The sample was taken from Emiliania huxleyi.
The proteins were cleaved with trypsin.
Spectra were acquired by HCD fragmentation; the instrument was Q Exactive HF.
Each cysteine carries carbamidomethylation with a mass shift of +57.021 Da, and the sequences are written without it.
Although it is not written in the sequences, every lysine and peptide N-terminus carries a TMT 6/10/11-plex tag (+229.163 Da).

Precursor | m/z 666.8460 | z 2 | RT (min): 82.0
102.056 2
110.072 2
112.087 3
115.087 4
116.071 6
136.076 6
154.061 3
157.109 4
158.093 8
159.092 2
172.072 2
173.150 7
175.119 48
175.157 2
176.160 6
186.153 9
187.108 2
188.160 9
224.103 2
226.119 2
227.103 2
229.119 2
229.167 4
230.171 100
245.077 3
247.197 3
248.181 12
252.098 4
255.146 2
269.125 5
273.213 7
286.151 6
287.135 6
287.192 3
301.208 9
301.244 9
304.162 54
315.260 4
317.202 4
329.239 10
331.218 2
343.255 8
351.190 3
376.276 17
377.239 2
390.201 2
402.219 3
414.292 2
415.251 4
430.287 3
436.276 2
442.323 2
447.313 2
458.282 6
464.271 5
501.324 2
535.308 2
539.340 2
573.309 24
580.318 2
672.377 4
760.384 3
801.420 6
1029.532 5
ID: VEDVELDER, probability 0.99
PTMs: only the fixed ones
Matched intensity: 61%
Bond coverage: 7 of 8
Precursor neutral mass: 1331.677 Da
Order taken from the database: L6-D7
Matched peaks:
| m/z | ion |
|---|---|
| 230.171 | whole tag |
| 304.162 | y2 |
| 175.119 | y1 |
| 573.309 | b3 |
| 329.239 | b1 |
| 301.244 | a1 |
| 158.093 | y1-NH3 |
| 458.282 | b2 |
| 801.420 | b5 |
| 287.135 | y2-NH3 |
| 286.151 | y2-H2O |
| 1029.532 | b7 |
| 672.377 | b4 |
| 157.109 | y1-H2O |
| 760.384 | y6 |
| 430.287 | a2 |
| 112.087 | Imm-R-NH3 |
| 102.056 | Imm-E |